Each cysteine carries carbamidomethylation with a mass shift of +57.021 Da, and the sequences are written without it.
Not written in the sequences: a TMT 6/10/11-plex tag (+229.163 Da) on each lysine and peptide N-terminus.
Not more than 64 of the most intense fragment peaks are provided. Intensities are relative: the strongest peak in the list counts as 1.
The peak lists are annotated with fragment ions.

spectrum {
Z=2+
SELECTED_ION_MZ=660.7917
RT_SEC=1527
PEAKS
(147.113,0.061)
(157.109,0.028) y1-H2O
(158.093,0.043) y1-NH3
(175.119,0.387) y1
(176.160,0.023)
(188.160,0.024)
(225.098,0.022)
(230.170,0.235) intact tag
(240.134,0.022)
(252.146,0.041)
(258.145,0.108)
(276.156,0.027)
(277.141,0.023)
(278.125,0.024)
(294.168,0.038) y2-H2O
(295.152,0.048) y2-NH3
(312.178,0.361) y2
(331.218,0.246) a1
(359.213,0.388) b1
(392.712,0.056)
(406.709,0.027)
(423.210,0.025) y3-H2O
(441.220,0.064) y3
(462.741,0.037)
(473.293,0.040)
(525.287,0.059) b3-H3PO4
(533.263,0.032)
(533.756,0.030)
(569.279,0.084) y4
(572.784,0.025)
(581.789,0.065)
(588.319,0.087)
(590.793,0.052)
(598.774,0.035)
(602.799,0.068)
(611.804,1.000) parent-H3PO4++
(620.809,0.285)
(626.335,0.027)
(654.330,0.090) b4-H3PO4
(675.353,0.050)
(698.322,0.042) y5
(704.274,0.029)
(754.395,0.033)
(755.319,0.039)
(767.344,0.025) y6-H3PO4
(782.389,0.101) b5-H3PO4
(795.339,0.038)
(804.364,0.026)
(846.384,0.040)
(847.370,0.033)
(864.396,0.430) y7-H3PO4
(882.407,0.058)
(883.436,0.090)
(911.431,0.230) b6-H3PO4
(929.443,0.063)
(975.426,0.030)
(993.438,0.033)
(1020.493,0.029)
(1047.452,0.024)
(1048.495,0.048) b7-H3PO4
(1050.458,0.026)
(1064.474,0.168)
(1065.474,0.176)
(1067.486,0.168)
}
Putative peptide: EPS(+79.97)EQEHR - almost certain, 99%
Chemical formula: C48[13C]4H83N15[15N]O22P
Error: -1.6 ppm
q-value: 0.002
Source protein: Smad nuclear-interacting protein 1 (SNIP1, Q8TAD8)
Taxon: Homo sapiens

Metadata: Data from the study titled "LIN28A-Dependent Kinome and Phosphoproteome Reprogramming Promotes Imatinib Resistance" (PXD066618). Organism(s): Homo sapiens. The sample: material: cells; medium: IMDM with GlutaMAX and 10% fetal bovine serum; extract: pSer/pThr phosphopeptides (Ti4+-IMAC). Proteolysis: trypsin. Mass spectrometer Q Exactive Plus, fragmentation HCD.